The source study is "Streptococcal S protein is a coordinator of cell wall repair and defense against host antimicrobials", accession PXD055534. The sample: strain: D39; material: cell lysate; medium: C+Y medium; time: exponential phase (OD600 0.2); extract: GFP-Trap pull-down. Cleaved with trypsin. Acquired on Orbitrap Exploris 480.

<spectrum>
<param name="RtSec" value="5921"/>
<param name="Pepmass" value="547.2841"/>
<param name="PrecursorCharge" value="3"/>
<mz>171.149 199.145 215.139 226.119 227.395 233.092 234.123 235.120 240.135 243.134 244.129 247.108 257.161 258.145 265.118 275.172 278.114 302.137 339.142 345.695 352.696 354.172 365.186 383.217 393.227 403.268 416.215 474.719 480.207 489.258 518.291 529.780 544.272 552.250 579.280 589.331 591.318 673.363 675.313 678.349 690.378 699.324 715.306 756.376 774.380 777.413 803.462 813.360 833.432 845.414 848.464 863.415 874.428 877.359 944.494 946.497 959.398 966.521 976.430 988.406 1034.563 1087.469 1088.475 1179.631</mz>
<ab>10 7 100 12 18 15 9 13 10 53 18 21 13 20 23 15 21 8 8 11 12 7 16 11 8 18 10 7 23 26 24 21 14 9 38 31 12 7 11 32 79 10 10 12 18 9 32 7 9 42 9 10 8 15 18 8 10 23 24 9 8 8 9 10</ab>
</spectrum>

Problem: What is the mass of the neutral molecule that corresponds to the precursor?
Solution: M = (m/z − 1.00728) × 3 = 1638.830 Da.

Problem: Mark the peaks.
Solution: y3 = 365.19, y4 = 480.21, y5 = 579.28, y6 = 678.35, y7 = 777.41, y8 = 848.46, y10 = 1034.56, b8 = 863.42, y8-NH3++ = 416.22, b3-H2O = 354.17, b6-H2O = 675.31, b7-H2O = 774.38, b8-H2O = 845.41, b9-H2O = 944.49, int SVA-H2O = 240.14, int SVA = 258.15, int VDS = 302.14

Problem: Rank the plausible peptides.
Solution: EEIPHSVAVVVDSMK
Match probability: 0.99
Could also be: n/a

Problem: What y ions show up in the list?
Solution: y3, y4, y5, y6, y7, y8 and y10.

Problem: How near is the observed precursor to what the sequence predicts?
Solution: Taking 547.2835 as the calculated m/z, the error equals +1.1 ppm.

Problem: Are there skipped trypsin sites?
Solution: None were missed.

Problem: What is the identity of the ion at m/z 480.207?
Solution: m/z 480.207 corresponds to y4, i.e. the last 4 residues (DSMK), charge 1+.